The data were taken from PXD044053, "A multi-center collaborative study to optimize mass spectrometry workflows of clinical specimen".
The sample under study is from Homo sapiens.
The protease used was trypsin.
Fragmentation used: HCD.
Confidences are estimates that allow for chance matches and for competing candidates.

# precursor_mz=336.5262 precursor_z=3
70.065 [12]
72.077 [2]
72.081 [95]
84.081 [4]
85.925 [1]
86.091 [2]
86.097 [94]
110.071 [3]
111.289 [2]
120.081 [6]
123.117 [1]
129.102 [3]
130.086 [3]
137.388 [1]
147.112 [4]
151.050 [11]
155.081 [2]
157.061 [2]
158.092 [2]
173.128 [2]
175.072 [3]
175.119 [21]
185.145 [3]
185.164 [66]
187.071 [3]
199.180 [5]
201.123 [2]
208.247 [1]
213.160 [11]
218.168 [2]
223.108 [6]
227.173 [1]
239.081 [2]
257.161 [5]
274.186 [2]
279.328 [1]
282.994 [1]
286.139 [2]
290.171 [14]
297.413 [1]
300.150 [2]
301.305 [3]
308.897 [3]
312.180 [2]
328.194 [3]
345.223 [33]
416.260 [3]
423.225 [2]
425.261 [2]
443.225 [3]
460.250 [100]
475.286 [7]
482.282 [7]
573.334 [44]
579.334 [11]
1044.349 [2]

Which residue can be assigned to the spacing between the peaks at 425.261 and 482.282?
The gap is 57.021, which matches glycine (G), residue mass 57.021.

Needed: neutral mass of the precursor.
1006.557 Da; that is (m/z − 1.00728) times 3.

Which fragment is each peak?
immonium L/I 86.097; y1 175.119; y5++ 290.171; immonium P 70.065; y5 579.334; y4 482.282; a2 199.180; immonium H 110.071; y1-NH3 158.092; y3 425.261; y2 312.180; b2 227.173

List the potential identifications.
{"ILSDPGLHR": 0.99}

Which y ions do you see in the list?
y1, y2, y3, y4 and y5.

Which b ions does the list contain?
b2.